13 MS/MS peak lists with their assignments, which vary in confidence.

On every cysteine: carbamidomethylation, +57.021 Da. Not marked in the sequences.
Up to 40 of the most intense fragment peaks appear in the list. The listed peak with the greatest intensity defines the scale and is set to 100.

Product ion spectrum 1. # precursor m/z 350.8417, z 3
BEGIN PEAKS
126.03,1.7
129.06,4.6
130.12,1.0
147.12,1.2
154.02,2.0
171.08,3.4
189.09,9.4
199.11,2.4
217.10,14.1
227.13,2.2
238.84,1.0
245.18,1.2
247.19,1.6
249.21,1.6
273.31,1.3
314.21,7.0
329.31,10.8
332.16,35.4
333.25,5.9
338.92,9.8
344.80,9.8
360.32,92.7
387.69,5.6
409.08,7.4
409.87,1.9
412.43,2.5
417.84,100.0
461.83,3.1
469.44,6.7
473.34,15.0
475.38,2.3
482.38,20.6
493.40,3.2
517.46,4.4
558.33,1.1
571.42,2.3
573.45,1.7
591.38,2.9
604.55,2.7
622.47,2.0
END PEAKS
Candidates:
* SEDPEKFAK, probability 99%
Ions assigned: 129.06 (y1-H2O+) | 189.09 (a2+) | 199.11 (b2-H2O+) | 217.10 (b2+) | 314.21 (b3-H2O+) | 332.16 (b3+) | 344.80 (precursor-H2O+++) | 360.32 (y6++) | 417.84 (y7++) | 473.34 (y8-H2O++) | 482.38 (y8++) | 493.40 (y4+) | 622.47 (y5+)

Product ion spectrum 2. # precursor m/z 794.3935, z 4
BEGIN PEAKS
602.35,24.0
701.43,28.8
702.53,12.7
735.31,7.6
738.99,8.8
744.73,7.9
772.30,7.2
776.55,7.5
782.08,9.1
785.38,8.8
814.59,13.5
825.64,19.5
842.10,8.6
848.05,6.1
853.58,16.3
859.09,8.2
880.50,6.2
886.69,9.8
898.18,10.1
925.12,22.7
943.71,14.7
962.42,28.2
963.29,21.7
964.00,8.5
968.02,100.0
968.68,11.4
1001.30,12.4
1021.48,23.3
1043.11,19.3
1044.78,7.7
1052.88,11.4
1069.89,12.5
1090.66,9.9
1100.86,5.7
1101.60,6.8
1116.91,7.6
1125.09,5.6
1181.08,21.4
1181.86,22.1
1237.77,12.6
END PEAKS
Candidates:
* LCEDVAVYNHQIEKGDNVFEIVNEAIR, probability 90%
Ions assigned: 602.35 (y5+) | 701.43 (y6+) | 702.53 (y6+ 13C) | 814.59 (y7+) | 886.69 (y23+++) | 925.12 (y24+++) | 943.71 (y8+) | 968.02 (y25+++) | 1021.48 (y26+++) | 1043.11 (b18++) | 1090.66 (y9+) | 1116.91 (b19++) | 1181.08 (b20++) | 1237.77 (b21++)

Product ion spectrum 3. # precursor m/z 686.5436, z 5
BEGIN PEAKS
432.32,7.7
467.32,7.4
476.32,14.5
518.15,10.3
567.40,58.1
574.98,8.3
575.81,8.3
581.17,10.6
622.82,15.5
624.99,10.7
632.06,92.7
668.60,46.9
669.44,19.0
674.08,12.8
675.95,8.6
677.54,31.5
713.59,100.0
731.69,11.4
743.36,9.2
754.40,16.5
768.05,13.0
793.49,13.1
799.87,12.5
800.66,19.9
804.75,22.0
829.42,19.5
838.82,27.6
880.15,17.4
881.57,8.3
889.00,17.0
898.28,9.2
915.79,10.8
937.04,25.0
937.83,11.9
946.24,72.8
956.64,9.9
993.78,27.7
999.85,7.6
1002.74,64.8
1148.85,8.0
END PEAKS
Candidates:
* EIQQNHNLEHGFDLTNLYEVTKPYIAEGR, probability 90%
Ions assigned: 432.32 (y4+) | 467.32 (y8++) | 567.40 (y10++) | 632.06 (y11++) | 713.59 (y12++) | 829.42 (b14-H2O++) | 838.82 (b14++) | 880.15 (b15-H2O++) | 889.00 (b15++) | 937.04 (b16-H2O++) | 946.24 (b16++) | 999.85 (b25+++) | 1002.74 (b17++) | 1148.85 (b19++)

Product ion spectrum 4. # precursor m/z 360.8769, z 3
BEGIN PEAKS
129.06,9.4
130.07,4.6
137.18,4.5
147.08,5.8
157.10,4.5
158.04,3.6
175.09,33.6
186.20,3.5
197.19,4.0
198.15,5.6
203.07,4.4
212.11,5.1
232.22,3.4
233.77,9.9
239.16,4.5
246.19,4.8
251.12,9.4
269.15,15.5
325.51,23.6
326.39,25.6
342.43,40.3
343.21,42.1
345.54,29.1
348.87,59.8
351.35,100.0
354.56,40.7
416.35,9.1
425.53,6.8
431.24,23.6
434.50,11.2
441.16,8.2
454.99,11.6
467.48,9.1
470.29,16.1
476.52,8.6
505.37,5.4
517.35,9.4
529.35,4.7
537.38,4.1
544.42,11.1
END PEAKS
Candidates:
* AKHEALINGK, probability 99%
Ions assigned: 129.06 (y1-H2O+) | 147.08 (y1+) | 186.20 (y2-H2O+) | 233.77 (b4++) | 269.15 (b5++) | 431.24 (y4+) | 441.16 (y8++) | 505.37 (y9++) | 537.38 (b5+) | 544.42 (y5+)

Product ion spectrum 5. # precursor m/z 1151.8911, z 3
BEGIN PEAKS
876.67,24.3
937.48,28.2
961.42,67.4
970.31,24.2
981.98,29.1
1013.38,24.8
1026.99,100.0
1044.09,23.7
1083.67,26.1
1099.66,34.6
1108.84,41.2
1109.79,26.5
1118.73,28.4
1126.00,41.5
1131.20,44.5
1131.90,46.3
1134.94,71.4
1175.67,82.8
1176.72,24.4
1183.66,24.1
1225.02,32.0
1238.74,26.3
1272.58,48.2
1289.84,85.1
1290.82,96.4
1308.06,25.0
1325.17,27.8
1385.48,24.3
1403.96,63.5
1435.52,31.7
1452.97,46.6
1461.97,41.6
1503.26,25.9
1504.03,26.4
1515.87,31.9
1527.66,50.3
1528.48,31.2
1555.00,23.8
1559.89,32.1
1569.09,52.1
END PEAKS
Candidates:
* MGDGIHFAMDYLTEQTQLLNGEIDDITITAK, probability 90%
Ions assigned: 876.67 (y8+) | 937.48 (y17++) | 970.31 (b17++) | 1108.84 (y20++) | 1118.73 (y10+) | 1175.67 (y11+) | 1176.72 (y11+ 13C) | 1238.74 (b11+ or y22-H2O++) | 1289.84 (y12+ or b23++) | 1515.87 (y14+)

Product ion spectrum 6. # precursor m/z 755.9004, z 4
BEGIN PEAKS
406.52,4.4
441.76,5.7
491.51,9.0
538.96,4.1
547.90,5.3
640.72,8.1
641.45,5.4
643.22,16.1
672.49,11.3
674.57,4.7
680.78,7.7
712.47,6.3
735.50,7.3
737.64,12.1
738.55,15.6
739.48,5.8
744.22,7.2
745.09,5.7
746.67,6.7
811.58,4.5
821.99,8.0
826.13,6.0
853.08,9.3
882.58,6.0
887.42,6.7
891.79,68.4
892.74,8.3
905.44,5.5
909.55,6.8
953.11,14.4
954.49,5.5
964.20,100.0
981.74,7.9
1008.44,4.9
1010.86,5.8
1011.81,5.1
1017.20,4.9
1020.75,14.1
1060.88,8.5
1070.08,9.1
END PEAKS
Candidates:
* IHTSTATVAVLPEVEDVEIEIRNEDLK, probability 60%
Ions assigned: 406.52 (b8++) | 491.51 (b10++) | 547.90 (b11++) | 643.22 (y16+++) | 712.47 (b7+) | 811.58 (b8+) | 882.58 (b9+) | 964.20 (y16++) | 981.74 (b10+) | 1020.75 (y17++) | 1070.08 (y18++)

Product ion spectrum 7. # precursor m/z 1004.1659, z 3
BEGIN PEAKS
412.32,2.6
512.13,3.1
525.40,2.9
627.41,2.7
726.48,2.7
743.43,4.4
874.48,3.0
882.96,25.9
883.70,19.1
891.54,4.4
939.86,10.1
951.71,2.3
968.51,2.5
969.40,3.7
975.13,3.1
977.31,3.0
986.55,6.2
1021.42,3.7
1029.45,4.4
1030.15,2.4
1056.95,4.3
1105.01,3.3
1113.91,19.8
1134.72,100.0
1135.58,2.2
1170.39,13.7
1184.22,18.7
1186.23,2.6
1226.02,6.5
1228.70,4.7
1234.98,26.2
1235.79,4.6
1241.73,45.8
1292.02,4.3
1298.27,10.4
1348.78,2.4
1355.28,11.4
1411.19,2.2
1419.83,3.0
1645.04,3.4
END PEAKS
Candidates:
* TAENLDVPIYLHPAPVNSDIYQSYYK, probability 90%
Ions assigned: 627.41 (b6-NH3+) | 726.48 (b7-NH3+) | 743.43 (b7+) | 891.54 (y15++) | 939.86 (y16-NH3++) | 1029.45 (y17++) | 1134.72 (y19++) | 1184.22 (y20++) | 1226.02 (b22++) | 1241.73 (y21++) | 1298.27 (y22++) | 1348.78 (b12-H2O+) | 1355.28 (y23++) | 1419.83 (y24++) | 1645.04 (y14+)

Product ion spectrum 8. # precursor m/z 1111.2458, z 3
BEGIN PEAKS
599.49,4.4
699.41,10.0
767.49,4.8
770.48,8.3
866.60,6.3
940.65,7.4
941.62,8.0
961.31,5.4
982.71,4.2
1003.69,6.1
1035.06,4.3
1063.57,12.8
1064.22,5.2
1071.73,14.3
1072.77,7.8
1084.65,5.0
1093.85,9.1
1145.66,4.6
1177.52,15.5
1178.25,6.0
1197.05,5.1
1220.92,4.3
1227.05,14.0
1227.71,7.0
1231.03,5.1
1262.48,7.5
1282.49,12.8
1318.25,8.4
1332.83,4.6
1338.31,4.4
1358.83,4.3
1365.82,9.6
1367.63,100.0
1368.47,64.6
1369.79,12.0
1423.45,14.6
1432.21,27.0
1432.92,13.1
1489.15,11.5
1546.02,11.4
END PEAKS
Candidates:
* ELNIEPLAVLDGFGSHGVDPSIMGIAPVGAVEK, probability 90%
Ions assigned: 599.49 (b5+) | 699.41 (y7+) | 770.48 (y8+) | 940.65 (y10+) | 961.31 (y20++) | 982.71 (b19++) | 1071.73 (y11+) | 1072.77 (y11+ 13C) | 1177.52 (y24++) | 1227.05 (y25++) | 1262.48 (y26++) | 1365.82 (b27++) | 1367.63 (y28++) | 1432.21 (y29++)

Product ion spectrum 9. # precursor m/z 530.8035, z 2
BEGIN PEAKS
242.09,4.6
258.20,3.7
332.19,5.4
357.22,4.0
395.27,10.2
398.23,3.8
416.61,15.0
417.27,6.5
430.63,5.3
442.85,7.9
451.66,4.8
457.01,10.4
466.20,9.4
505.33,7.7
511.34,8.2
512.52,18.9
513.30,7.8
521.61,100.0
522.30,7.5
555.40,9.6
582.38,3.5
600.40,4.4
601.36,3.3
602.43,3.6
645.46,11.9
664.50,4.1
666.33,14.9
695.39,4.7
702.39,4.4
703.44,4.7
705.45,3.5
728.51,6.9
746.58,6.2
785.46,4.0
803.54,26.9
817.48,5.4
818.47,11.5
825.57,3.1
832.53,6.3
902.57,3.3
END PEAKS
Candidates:
* TGVGTIASGVAK, probability 90%
Ions assigned: 258.20 (b3+) | 357.22 (y4-NH3+) | 398.23 (b5-H2O+) | 511.34 (b6-H2O+) | 521.61 (precursor-H2O++) | 582.38 (b7-H2O+) | 600.40 (b7+) | 645.46 (y7+) | 728.51 (y8-H2O+) | 746.58 (y8+) | 785.46 (y9-H2O+) | 803.54 (y9+) | 825.57 (b10-H2O+) | 902.57 (y10+)

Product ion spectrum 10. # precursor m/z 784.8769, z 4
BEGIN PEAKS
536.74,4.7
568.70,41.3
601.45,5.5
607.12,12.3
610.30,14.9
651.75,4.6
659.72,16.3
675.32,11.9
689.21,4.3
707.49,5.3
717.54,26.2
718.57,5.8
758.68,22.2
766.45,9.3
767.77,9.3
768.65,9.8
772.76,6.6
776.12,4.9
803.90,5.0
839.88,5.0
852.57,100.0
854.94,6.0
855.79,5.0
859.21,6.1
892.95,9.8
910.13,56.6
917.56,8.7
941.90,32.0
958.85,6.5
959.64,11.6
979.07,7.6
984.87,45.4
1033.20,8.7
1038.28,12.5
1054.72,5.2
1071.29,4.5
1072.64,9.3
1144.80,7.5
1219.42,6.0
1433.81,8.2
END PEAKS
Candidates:
* ALEFNGTHMAFVDPAADPEYIFYAYKR, probability 90%
Ions assigned: 568.70 (y14+++) | 607.12 (y15+++) | 610.30 (b11++) | 659.72 (b12++) | 675.32 (y10++) | 689.21 (y17+++) | 717.54 (b13++) | 768.65 (y12++) | 803.90 (y13++) | 852.57 (y14++) | 854.94 (y22+++) | 892.95 (y23+++) | 910.13 (y15++) | 941.90 (y24+++) | 959.64 (y16++) | 984.87 (y25+++) | 1033.20 (y17++) | 1072.64 (b10+) | 1433.81 (b13+)

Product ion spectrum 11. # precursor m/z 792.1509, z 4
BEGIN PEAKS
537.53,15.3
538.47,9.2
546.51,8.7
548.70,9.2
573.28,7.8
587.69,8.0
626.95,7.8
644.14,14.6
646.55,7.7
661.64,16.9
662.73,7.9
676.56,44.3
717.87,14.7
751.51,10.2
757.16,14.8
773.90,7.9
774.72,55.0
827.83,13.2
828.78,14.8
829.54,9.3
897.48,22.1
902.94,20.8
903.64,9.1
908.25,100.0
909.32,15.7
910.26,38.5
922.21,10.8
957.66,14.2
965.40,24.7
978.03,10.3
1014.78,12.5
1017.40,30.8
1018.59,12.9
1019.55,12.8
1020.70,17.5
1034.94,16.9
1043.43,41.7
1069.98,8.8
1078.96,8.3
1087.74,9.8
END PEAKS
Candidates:
* THIPDSFVIAGNVGTPEGVRELENAGADATK, probability 60%
Ions assigned: 626.95 (b12++) | 676.56 (b13++) | 828.78 (y16++) | 897.48 (b8+) | 908.25 (y18++) | 957.66 (y19++) | 1014.78 (y20++) | 1043.43 (y21++) | 1078.96 (y22++)

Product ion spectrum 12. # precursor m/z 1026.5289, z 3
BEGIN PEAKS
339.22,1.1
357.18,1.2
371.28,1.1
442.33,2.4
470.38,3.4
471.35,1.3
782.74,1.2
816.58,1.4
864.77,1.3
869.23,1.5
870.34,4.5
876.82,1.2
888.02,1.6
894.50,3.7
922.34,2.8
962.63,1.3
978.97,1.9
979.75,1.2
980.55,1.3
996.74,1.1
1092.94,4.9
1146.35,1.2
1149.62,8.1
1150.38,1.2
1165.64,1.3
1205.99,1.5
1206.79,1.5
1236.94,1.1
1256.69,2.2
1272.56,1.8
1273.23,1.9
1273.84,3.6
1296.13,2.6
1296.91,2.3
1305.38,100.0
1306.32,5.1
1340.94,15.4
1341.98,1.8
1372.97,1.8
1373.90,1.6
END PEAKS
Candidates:
* LGDLAPTLLDLLNVEQPEDM(ox)TGESLIKH, probability 90%
Ions assigned: 442.33 (a5+) | 470.38 (b5+) | 471.35 (b5+ 13C) | 870.34 (y23+++) | 894.50 (b9+) | 922.34 (y16++) | 1092.94 (y19++)

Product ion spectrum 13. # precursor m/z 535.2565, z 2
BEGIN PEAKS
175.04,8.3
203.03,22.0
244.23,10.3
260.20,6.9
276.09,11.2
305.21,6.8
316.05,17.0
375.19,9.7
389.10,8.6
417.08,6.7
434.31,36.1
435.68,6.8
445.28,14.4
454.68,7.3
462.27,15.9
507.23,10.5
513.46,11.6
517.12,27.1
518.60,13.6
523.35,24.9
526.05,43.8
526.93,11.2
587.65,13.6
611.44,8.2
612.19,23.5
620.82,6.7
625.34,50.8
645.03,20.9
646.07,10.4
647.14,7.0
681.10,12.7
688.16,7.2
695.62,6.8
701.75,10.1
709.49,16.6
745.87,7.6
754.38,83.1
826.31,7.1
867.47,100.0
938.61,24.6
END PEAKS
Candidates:
* MAIEYSMPK, probability 99%
Ions assigned: 175.04 (a2+) | 203.03 (b2+) | 244.23 (y2+) | 375.19 (y3+) | 434.31 (y7++) | 445.28 (b4+) | 462.27 (y4+) | 526.05 (precursor-H2O++) | 625.34 (y5+) | 754.38 (y6+) | 826.31 (b7+) | 867.47 (y7+) | 938.61 (y8+)

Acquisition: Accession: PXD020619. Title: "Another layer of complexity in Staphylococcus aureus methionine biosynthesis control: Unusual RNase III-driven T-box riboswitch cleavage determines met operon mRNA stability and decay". Organism: Staphylococcus aureus subsp. aureus str. Newman. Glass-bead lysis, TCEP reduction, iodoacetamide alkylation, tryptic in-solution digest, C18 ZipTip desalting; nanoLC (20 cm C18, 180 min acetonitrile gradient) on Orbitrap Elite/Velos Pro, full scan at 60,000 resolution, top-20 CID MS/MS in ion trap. Digestion enzyme: trypsin. MS2 resolution: low (0.5 m/z tolerance).